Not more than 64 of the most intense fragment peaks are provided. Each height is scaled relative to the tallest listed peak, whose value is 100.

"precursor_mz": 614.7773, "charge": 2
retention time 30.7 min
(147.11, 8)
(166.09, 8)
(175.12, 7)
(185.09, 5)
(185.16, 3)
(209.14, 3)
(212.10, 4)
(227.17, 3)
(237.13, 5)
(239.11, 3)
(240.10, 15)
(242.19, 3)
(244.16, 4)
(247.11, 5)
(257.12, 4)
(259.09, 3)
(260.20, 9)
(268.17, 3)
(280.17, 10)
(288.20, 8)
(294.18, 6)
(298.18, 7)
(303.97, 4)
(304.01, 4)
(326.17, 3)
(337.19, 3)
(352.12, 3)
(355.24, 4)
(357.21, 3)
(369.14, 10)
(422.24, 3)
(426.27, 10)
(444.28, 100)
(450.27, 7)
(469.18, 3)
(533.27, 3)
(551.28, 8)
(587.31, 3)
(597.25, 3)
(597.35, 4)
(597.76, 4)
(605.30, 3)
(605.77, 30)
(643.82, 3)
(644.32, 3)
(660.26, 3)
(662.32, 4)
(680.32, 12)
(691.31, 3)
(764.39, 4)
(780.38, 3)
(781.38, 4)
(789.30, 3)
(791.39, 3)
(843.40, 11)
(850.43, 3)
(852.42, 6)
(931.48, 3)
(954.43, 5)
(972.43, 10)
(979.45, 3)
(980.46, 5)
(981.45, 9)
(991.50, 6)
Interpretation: QQEYEEQFK
Confidence: 0.99
Mods: none
Formula: C54H77N13O20
Explained intensity: 31%
Cleavages seen: 7 of 8
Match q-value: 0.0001
Observed mass: 1227.540 Da
Peak assignments: 147.11 [y1]; 239.11 [b2-H2O]; 240.10 [b2-NH3]; 257.12 [b2]; 294.18 [y2]; 369.14 [b3-NH3]; 422.24 [y3]; 533.27 [y4-H2O]; 551.28 [y4]; 605.77 [precursor-H2O^2]; 660.26 [b5-H2O]; 662.32 [y5-H2O]; 680.32 [y5]; 789.30 [b6-H2O]; 843.40 [y6]; 954.43 [y7-H2O]; 972.43 [y7]

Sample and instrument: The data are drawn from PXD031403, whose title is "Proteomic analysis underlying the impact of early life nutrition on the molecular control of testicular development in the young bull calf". The analysed material came from Bos taurus. Recorded for this sample: material: testes parenchyma. The digestion used trypsin. The peptide ions were fragmented by HCD; the mass spectrometer was Q Exactive.